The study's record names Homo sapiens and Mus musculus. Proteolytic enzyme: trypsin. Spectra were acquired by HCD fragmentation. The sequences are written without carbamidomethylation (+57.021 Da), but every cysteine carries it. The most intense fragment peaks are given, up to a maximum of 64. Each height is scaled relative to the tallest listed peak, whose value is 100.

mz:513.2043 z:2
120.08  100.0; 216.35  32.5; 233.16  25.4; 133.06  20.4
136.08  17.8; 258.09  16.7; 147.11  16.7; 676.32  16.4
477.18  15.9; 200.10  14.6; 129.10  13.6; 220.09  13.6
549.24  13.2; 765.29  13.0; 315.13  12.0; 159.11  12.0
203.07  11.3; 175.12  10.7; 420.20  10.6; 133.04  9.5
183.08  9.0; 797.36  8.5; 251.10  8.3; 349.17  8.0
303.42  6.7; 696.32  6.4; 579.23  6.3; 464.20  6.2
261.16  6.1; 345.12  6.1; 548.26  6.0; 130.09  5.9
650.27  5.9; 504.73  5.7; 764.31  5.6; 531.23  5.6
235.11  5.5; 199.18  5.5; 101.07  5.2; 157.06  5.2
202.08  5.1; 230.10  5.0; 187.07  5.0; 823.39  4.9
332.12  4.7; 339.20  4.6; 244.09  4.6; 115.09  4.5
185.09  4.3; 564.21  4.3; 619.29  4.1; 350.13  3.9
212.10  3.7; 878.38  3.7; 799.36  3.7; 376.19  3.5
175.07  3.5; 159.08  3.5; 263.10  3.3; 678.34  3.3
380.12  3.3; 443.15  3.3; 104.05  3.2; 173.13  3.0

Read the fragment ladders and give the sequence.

The precursor at m/z 513.2043, charge 2+, has a neutral mass of 1024.394 Da.

We read the y series from the C-terminus, starting from water plus a proton (19.018):
y1 133.06: +114.04 = N
y2 220.09: +87.03 = S
y3 380.12: +160.03 = C(+57.02)
y4 477.18: +97.06 = P
y5 564.21: +87.03 = S
The whole peptide (MH+) lies 461.19 above the last y ion, matching residues not identified by this step

b-ion ladder, read starting at the N-terminus, from a single proton (1.007):
b2 200.10: +199.09 = perhaps A + Q (order unknown)
b3 315.13: +115.03 = D

Across the two ladders, b 315.13 to the complement of y 564.21: 147.07 = F

From these steps alone: [199.09 Da]DFSPCSN.

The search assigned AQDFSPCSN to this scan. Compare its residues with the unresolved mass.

AQ accounts for the 199.09 gap (calc. 199.096).
Whole peptide: calculated 1024.392 Da, measured 1024.394.

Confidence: 0.99
Identified fragments: 101.07 imm. Q; 120.08 imm. F; 133.04 imm. C(cam); 133.06 y1; 183.08 b2-NH3; 200.10 b2; 202.08 y2-H2O; 203.07 y2-NH3; 220.09 y2; 315.13 b3; 332.12 int. DFS-H2O; 345.12 int. SPC; 350.13 int. DFS; 380.12 y3; 477.18 y4; 564.21 y5